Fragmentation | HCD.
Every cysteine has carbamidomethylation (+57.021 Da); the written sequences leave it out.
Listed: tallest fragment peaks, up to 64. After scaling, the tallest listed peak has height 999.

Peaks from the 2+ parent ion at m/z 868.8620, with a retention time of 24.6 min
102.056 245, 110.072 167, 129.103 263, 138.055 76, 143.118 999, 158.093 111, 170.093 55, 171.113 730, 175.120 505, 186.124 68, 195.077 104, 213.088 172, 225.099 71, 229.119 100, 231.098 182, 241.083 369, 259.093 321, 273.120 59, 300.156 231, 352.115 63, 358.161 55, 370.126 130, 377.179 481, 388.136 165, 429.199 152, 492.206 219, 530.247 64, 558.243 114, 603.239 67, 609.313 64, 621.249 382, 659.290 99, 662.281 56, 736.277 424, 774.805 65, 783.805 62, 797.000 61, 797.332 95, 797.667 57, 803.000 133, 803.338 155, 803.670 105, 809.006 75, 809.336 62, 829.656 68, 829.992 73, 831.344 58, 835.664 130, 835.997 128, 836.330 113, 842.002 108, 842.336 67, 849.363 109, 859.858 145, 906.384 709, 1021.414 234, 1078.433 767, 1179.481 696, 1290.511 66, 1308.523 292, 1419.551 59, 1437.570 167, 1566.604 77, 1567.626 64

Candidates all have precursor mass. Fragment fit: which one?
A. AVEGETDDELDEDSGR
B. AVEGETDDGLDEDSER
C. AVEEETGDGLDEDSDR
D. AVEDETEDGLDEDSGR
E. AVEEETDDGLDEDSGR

Option C. How many b and y ions does each candidate match? 6 for A, 6 for B, 20 for C, 6 for D and 12 for E.

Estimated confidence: secure
Ion assignments: [(102.06, "E immonium"), (143.12, "a2"), (158.09, "y1-17"), (171.11, "b2"), (175.12, "y1"), (213.09, "int ET-18"), (229.12, "int VE"), (231.10, "int ET"), (241.08, "int EE-18"), (259.09, "int EE"), (273.12, "y2-17"), (300.16, "b3"), (358.16, "int VEE"), (370.13, "int EEE-18"), (377.18, "y3"), (388.14, "int EEE"), (429.20, "b4"), (492.21, "y4"), (530.25, "a5"), (558.24, "b5"), (603.24, "y5-18"), (621.25, "y5"), (659.29, "b6"), (736.28, "y6"), (774.81, "y14-18^2+"), (783.81, "y14^2+"), (831.34, "b8"), (849.36, "y7"), (859.86, "parent-18^2+"), (906.38, "y8"), (1021.41, "y9"), (1078.43, "y10"), (1179.48, "y11"), (1290.51, "y12-18"), (1308.52, "y12"), (1419.55, "y13-18"), (1437.57, "y13"), (1566.60, "y14")]